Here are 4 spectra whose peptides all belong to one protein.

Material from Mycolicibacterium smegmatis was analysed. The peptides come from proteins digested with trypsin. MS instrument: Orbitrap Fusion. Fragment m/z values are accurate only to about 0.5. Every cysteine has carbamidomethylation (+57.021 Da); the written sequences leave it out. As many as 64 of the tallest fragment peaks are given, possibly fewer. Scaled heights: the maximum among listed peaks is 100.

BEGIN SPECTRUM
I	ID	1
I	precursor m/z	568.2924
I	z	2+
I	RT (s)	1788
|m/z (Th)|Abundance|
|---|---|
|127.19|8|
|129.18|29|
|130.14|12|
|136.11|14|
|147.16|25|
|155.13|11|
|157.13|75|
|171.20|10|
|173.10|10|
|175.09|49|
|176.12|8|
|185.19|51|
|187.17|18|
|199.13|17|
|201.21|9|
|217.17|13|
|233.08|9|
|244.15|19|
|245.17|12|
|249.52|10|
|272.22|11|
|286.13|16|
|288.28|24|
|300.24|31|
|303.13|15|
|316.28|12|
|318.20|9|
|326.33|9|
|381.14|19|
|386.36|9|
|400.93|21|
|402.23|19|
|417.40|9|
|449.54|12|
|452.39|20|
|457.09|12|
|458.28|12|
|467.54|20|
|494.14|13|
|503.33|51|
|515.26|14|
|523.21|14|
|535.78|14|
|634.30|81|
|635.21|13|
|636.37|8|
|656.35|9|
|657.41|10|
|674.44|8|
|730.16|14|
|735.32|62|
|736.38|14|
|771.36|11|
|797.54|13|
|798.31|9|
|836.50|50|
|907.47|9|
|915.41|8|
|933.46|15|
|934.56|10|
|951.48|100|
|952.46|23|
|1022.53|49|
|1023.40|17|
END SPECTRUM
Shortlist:
- LADTTMTVQR | firm
Annotated peaks:
157.13,a2 or y1-H2O
175.09,y1
185.19,b2
272.22,a3
286.13,y2-NH3
300.24,b3
303.13,y2
402.23,y3
503.33,y4
634.30,y5
635.21,y5 13C
735.32,y6
736.38,y6 13C
836.50,y7
933.46,y8-H2O or a9
951.48,y8
952.46,y8 13C
1022.53,y9
1023.40,y9 13C

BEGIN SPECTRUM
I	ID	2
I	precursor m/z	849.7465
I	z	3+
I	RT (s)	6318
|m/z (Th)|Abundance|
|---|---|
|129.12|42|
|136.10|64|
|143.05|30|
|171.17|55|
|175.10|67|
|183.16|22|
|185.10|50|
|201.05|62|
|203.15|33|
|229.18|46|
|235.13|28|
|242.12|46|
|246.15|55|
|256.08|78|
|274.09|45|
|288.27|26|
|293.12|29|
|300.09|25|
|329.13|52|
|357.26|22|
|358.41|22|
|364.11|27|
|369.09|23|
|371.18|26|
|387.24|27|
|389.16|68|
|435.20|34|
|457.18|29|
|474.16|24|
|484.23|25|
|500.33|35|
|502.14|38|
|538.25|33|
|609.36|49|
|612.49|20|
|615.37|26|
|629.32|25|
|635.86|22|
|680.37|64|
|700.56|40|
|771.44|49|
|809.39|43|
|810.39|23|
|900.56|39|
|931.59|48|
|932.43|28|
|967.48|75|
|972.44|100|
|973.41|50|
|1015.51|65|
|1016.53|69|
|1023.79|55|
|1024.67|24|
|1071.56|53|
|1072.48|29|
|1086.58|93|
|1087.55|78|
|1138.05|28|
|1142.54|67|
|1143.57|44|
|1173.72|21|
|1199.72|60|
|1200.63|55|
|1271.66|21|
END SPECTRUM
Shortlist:
- DSADLLAAYELDKAVYEAAYEAR | firm
Annotated peaks:
136.10,imm(Y)
175.10,y1
185.10,b2-H2O
203.15,b2
246.15,y2
256.08,b3-H2O
274.09,b3
357.26,y3-H2O
371.18,b4-H2O
389.16,b4
474.16,a5
484.23,b5-H2O
500.33,y13+++
502.14,b5
538.25,y4
609.36,y5
615.37,b6
635.86,y11++
680.37,y6
809.39,y7
810.39,y7 13C
931.59,y16++
972.44,y8
973.41,y8 13C
1023.79,y18++
1071.56,y9
1072.48,y9 13C
1138.05,y20++
1142.54,y10
1143.57,y10 13C

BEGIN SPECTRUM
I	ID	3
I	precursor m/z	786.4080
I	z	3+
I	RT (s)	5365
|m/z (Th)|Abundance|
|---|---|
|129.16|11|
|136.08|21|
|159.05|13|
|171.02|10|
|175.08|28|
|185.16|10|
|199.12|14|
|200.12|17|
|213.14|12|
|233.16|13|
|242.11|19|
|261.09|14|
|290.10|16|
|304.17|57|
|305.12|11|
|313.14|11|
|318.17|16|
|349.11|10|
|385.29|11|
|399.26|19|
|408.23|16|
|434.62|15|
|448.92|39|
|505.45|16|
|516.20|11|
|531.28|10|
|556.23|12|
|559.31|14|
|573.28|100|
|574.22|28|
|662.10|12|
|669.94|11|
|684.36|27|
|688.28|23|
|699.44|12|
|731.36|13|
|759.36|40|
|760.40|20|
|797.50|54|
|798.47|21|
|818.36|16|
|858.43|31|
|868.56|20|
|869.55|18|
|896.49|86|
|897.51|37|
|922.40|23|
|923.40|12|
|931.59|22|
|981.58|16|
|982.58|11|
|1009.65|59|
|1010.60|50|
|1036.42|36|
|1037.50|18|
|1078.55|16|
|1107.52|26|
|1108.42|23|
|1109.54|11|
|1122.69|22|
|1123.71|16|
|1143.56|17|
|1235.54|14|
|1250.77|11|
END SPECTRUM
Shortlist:
- LRDGLELVLLQANYADGPDER | firm
Annotated peaks:
136.08,imm(Y)
175.08,y1
242.11,a2
304.17,y2
385.29,b3
399.26,b7++
448.92,b8++
505.45,b9++
516.20,y4
556.23,y5-NH3
573.28,y5
574.22,y5 13C
684.36,b6
688.28,y6
731.36,y13++
759.36,y7
760.40,y7 13C
797.50,b7
798.47,b7 13C
868.56,a8
896.49,b8
897.51,b8 13C
922.40,y8
923.40,y8 13C
981.58,a9
1009.65,b9
1036.42,y9
1037.50,y9 13C
1107.52,y10
1108.42,y10 13C
1122.69,b10 or y20++
1235.54,y11
1250.77,b11

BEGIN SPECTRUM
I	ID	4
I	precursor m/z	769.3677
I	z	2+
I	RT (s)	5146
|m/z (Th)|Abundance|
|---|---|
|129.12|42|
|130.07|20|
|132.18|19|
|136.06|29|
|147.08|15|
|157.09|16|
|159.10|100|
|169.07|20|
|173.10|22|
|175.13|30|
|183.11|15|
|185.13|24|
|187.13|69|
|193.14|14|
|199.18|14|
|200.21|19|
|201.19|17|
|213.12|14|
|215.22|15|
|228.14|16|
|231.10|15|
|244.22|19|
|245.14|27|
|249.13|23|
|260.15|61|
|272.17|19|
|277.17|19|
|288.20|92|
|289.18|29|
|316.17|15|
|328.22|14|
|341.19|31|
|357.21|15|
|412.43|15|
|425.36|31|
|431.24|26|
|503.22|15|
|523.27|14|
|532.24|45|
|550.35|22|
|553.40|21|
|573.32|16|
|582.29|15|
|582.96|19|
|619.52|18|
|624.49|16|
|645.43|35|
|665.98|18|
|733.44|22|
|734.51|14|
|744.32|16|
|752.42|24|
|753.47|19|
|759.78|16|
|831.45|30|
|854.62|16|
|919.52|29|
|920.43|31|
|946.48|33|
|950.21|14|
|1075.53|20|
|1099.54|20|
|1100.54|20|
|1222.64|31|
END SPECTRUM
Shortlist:
- SVEFEDWLTQQR | firm
Annotated peaks:
157.09,y1-H2O
169.07,b2-H2O
175.13,y1
187.13,b2
288.20,a3
316.17,b3
431.24,y3
532.24,y4
645.43,y5
831.45,y6
946.48,y7
1075.53,y8
1222.64,y9

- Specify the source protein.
  Maltokinase (mak, A0R6D9).

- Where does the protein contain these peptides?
  SVEFEDWLTQQR (2-13), LRDGLELVLLQANYADGPDER (33-53), LADTTMTVQR (291-300), DSADLLAAYELDKAVYEAAYEAR (401-423).

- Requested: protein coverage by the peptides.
  Covered residues: 66/441 (15%).